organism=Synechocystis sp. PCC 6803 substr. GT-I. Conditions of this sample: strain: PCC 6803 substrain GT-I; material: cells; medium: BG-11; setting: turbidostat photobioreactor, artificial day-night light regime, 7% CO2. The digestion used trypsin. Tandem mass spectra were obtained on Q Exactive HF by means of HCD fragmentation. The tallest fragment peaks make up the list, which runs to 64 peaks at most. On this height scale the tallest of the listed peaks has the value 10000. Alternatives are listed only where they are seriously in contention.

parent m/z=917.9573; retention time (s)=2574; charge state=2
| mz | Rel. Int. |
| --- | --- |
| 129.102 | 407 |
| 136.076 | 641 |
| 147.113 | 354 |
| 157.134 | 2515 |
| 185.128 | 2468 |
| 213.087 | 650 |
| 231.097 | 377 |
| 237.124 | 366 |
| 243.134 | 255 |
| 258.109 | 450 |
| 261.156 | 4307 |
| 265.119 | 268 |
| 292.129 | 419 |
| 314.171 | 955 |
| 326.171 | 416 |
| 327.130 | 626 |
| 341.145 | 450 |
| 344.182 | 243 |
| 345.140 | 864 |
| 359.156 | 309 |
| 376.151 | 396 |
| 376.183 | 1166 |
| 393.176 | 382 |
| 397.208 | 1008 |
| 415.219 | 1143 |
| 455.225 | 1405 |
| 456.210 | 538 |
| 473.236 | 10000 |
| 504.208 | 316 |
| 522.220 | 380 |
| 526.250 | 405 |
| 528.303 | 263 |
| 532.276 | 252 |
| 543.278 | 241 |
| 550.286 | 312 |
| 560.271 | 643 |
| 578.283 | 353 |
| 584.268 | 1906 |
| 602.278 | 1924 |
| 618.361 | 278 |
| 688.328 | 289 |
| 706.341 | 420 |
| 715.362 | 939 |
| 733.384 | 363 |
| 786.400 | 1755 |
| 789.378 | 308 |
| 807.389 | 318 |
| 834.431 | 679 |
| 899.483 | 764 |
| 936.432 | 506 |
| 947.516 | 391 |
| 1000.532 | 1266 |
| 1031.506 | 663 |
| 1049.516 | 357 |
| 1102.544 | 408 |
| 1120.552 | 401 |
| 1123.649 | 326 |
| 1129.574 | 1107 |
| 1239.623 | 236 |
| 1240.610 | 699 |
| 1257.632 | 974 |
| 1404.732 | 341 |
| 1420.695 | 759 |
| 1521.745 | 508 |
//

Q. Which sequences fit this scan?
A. ALETYQETLAIEPN[+0.9840]NK, probability 85%; or ALETYQETLAIEPNN[+0.9840]K, probability 10%

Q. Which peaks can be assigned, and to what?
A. 473.236 is y4, 261.156 is y2, 157.134 is a2, 185.128 is b2, 602.278 is y5, 584.268 is y5-H2O, 786.400 is y7, 455.225 is y4-H2O, 1000.532 is y9, 376.183 is y3, 415.219 is b4, 1129.574 is y10, 397.208 is b4-H2O, 1257.632 is y11, 314.171 is b3, 715.362 is y6, 899.483 is y8, 1420.695 is y12, 1240.610 is y11-NH3, 1031.506 is b9-H2O, 213.087 is PN[+0.9840] internal, 560.271 is b5-H2O, 136.076 is imm(Y), 327.130 is PN[+0.9840]N internal, 456.210 is y4-NH3, 1521.745 is y13, 936.432 is b8, 258.109 is QE internal, 706.341 is b6, 292.129 is YQ internal, 326.171 is LET-H2O internal, 1102.544 is b10-H2O, 129.102 is y1-H2O, 1120.552 is b10, 393.176 is TYQ internal, 522.220 is ETYQ internal, 231.097 is ET internal, 237.124 is TY-CO internal, 1049.516 is b9, 147.113 is y1, 578.283 is b5, 550.286 is a5, 359.156 is y3-NH3, 688.328 is b6-H2O, 265.119 is TY internal, 243.134 is LE internal, 344.182 is LET internal, 1239.623 is y11-H2O

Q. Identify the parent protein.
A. Ycf37 gene product (ycf37, Q55551), residues 144 to 159.

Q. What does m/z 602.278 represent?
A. Identity of m/z 602.278: y5 - the last 5 residues (EPNNK), charge 1+.